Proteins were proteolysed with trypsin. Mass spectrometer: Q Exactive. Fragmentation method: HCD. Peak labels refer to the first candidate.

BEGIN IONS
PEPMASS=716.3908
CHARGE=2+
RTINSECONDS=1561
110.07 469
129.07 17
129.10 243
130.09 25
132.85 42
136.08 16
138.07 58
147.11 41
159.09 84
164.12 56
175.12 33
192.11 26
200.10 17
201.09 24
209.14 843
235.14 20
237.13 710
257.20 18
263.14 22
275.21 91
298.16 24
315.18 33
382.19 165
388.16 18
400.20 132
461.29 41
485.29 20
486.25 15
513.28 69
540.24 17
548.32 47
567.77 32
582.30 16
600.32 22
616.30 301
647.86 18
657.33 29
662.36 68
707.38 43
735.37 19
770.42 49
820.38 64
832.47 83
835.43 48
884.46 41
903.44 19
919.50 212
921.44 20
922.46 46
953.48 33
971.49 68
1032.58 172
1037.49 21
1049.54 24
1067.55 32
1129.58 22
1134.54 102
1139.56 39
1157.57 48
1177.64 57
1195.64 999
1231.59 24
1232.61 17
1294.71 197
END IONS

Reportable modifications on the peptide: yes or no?
No reportable modification.

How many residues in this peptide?
It contains 12 residues.

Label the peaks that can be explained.
147.11 -> y1 +K; 275.21 -> y2 +K; 461.29 -> y3 +W; 548.32 -> y4 +S; 662.36 -> y5 +N; 832.47 -> y7 +GI; 919.50 -> y8 +S; 1032.58 -> y9 +L; 1195.64 -> y10 +Y; 1294.71 -> y11 +V; 647.86 -> y11^2+; 237.13 -> b2 +HV; 400.20 -> b3 +Y; 513.28 -> b4 +L; 600.32 -> b5 +S; 657.33 -> b6 +G; 770.42 -> b7 +I; 884.46 -> b8 +N; 971.49 -> b9 +S; 486.25 -> b9^2+; 1157.57 -> b10 +W; 129.10 -> y1-18; 130.09 -> y1-17; 257.20 -> y2-18; 1177.64 -> y10-18; 382.19 -> b3-18; 582.30 -> b5-18; 953.48 -> b9-18; 1139.56 -> b10-18; 209.14 -> a2; 485.29 -> a4; 1129.58 -> a10; 707.38 -> precursor-18^2+; 235.14 -> internal VY-28; 263.14 -> internal VY; 315.18 -> internal WK; 388.16 -> internal NSW; 110.07 -> imm. H; 136.08 -> imm. Y; 159.09 -> imm. W

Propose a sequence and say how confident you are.
* HVYLSGINSWKK [0.99]
Probable co-eluting peptide: GAAPPDSPVVYSDR (2+), giving 129.07 -> b2; 175.12 -> y1; 200.10 -> b3; 540.24 -> y4; 835.43 -> y7; 922.46 -> y8; 1037.49 -> y9; 1134.54 -> y10; 1231.59 -> y11